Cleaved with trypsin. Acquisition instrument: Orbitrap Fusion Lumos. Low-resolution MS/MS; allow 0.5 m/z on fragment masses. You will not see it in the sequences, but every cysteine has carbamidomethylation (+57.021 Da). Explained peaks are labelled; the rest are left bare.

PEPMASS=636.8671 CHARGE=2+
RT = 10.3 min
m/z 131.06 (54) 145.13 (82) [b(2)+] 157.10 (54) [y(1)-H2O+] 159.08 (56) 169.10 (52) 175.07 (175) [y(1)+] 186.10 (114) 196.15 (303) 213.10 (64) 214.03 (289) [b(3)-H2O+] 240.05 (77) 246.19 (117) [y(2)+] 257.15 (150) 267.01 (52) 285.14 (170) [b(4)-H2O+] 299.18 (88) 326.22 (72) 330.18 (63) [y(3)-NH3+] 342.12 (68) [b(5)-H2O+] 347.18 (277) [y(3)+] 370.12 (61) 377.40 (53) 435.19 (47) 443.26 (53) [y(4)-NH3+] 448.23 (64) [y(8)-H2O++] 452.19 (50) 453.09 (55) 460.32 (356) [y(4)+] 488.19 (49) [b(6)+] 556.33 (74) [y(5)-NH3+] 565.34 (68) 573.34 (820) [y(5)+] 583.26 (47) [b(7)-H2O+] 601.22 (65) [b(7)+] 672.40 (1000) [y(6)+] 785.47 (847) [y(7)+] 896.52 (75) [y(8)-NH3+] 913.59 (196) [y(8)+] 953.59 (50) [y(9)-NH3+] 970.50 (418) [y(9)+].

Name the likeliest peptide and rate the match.
GSSAGQLVLITAR, 99%

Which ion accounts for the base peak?
The ion y(6)+ gives the peak at m/z 672.40; it corresponds to the last 6 residues (VLITAR), charge 1+.